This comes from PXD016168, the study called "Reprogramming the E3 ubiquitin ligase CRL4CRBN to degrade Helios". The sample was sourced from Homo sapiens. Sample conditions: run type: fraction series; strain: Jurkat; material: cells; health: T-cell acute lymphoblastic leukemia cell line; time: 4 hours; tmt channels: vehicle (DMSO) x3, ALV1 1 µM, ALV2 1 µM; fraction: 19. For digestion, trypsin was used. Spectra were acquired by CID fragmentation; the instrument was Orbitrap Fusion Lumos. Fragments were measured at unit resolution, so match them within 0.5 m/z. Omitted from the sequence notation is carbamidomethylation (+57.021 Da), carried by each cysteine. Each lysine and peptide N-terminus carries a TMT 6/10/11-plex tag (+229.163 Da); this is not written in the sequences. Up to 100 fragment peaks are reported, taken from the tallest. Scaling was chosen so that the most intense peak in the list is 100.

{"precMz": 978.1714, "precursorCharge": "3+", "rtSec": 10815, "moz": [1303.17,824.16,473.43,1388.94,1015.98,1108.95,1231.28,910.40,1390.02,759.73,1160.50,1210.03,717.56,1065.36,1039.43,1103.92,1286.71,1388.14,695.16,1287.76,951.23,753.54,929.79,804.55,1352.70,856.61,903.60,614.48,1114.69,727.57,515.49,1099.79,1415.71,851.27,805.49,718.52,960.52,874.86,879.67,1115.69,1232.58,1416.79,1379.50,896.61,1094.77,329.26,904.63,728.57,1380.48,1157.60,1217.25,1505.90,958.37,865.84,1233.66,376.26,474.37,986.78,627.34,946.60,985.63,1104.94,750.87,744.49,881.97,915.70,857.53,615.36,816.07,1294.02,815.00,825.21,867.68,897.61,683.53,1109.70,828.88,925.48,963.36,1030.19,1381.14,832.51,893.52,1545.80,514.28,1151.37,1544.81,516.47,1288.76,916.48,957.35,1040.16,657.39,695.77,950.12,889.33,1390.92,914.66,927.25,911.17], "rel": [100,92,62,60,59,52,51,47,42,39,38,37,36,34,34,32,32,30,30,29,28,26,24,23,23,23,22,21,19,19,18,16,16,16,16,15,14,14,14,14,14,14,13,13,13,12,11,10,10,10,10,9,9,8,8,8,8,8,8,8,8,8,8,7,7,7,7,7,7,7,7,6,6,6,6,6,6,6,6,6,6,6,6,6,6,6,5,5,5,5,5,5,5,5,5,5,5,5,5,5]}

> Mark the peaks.
376.26 y1; 473.43 y2; 717.56 y4; 804.55 y5; 903.60 y6; 1388.94 y10; 695.16 y10^2; 759.73 y11^2; 824.16 y12^2; 910.40 y14^2; 1039.43 y16^2; 1160.50 y18^2; 1210.03 y19^2; 329.26 b1; 515.49 b2; 614.48 b3; 727.57 b4; 856.61 b5; 985.63 b6; 1114.69 b7; 1286.71 b9; 1415.71 b10; 1544.81 b11; 851.27 b12^2; 915.70 b13^2; 951.23 b14^2; 1065.36 b16^2; 1108.95 b17^2; 1094.77 y17-18^2; 1099.79 b17-18^2; 1103.92 y17^2 or y8; 474.37 y2 13C; 516.47 b2 13C; 615.36 b3 13C; 718.52 y4 13C; 728.57 b4 13C; 805.49 y5 13C; 857.53 b5 13C; 904.63 y6 13C; 1115.69 b7 13C; 1287.76 b9 13C; 1390.02 y10 13C; 1416.79 b10 13C; 1545.80 b11 13C

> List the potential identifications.
VWVLEEEGDEEREAEVSPFPK
Match confidence: 99%

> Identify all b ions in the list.
b1, b2, b3, b4, b5, b6, b7, b9, b10, b11, b12, b13, b14, b16 and b17.